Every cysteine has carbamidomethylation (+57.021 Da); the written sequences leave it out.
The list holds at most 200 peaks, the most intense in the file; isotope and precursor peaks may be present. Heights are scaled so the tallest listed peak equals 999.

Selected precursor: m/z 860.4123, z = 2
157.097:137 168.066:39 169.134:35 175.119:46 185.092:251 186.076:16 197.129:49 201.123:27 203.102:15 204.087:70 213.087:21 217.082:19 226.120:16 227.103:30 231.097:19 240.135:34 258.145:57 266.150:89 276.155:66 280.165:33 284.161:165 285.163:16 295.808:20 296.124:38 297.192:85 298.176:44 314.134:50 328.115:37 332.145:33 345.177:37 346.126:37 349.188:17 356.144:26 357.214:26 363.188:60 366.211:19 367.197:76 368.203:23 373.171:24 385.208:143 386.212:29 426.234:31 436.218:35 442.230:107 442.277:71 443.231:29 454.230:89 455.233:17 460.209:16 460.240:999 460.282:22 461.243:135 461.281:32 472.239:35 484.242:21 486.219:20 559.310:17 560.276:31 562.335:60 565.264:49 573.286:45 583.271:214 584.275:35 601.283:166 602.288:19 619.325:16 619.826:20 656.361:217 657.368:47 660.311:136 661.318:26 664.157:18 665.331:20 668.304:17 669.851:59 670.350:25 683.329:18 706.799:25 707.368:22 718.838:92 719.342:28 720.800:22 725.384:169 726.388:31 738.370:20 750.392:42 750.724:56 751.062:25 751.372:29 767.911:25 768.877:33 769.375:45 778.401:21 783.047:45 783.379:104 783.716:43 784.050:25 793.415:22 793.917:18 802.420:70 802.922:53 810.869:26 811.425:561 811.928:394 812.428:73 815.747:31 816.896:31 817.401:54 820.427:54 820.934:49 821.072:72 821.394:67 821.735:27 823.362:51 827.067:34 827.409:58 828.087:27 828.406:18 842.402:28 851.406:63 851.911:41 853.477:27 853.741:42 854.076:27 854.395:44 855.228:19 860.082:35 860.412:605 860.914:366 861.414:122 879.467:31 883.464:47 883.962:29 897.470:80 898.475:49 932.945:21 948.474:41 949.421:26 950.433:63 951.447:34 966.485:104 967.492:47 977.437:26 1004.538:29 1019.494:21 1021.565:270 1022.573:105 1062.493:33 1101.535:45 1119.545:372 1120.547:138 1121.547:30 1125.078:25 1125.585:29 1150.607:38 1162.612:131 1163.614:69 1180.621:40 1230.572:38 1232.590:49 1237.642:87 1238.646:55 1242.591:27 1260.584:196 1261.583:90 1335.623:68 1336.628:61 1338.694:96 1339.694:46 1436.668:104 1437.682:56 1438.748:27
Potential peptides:
  SPVTSEPAKS[Phospho]PVPSEK	firm, 99%
Elemental formula: C71H119N18O29P; Precursor error: -1.6 ppm; Intensity explained: 77%; Backbone bonds with an ion: 13 of 15; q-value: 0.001; Source protein: Neurofilament protein (NF220, Q25388); Residues whose order the peaks leave open: P7-A8, E15-K16
Fragment assignments: 276.155 [y_2]; 363.188 [y_3]; 460.240 [y_4]; 559.310 [y_5]; 656.361 [y_6]; 823.362 [y_7]; 1119.545 [y_10]; 560.276 [y_10++]; 1335.623 [y_12]; 1436.668 [y_13]; 718.838 [y_13++]; 816.896 [y_15++]; 185.092 [b_2]; 284.161 [b_3]; 385.208 [b_4]; 472.239 [b_5]; 601.283 [b_6]; 769.375 [b_8]; 897.470 [b_9]; 1260.584 [b_12]; 258.145 [y_2-H2O]; 345.177 [y_3-H2O]; 442.230 [y_4-H2O]; 725.384 [y_7-H3PO4]; 853.477 [y_8-H3PO4]; 1021.565 [y_10-H3PO4]; 1101.535 [y_10-H2O]; 1150.607 [y_11-H3PO4]; 1230.572 [y_11-H2O]; 1237.642 [y_12-H3PO4]; 619.325 [y_12-H3PO4++]; 1338.694 [y_13-H3PO4]; 669.851 [y_13-H3PO4++]; 767.911 [y_15-H3PO4++]; 266.150 [b_3-H2O]; 367.197 [b_4-H2O]; 454.230 [b_5-H2O]; 583.271 [b_6-H2O]; 966.485 [b_10-H3PO4]; 1162.612 [b_12-H3PO4]; 738.370 [b_15-H3PO4++]; 157.097 [a_2]; 357.214 [a_4]; 573.286 [a_6]; 1232.590 [a_12]; 811.425 [parent-H3PO4++]; 851.406 [parent-H2O++]; 860.412 [parent++]; 169.134 [internal PV-CO]; 197.129 [internal PV]; 201.123 [internal VT]; 217.082 [internal SE]; 227.103 [internal EP]; 280.165 [internal PVT-H2O]; 296.124 [internal SEP-H2O]; 297.192 [internal PAK]; 298.176 [internal PVT]; 314.134 [internal SEP]; 426.234 [internal EPAK]; 660.311 [internal PAKS[Phospho]PV]; 285.163 [b_3 13C]; 368.203 [b_4-H2O 13C]; 386.212 [b_4 13C]; 443.231 [y_4-H2O 13C]; 455.233 [b_5-H2O 13C]; 461.243 [y_4 13C]; 584.275 [b_6-H2O 13C]; 602.288 [b_6 13C]; 619.826 [y_12-H3PO4++ 13C]; 657.368 [y_6 13C]; 661.318 [internal PAKS[Phospho]PV 13C]; 670.350 [y_13-H3PO4++ 13C]; 719.342 [y_13++ 13C]; 726.388 [y_7-H3PO4 13C]; 811.928 [parent-H3PO4++ 13C]; 812.428 [parent-H3PO4++ 13C2]; 817.401 [y_15++ 13C]; 851.911 [parent-H2O++ 13C]; 860.914 [parent++ 13C]; 861.414 [parent++ 13C2]; 898.475 [b_9 13C]; 967.492 [b_10-H3PO4 13C]; 1022.573 [y_10-H3PO4 13C]; 1120.547 [y_10 13C]; 1121.547 [y_10 13C2]; 1163.614 [b_12-H3PO4 13C]; 1238.646 [y_12-H3PO4 13C]; 1261.583 [b_12 13C]; 1336.628 [y_12 13C]; 1339.694 [y_13-H3PO4 13C]; 1437.682 [y_13 13C]

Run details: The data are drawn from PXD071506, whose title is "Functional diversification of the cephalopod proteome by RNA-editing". Organisms in this study: Homo sapiens and Doryteuthis pealeii. Protease used: trypsin. Fragmentation by HCD; spectra measured on Orbitrap Exploris 480.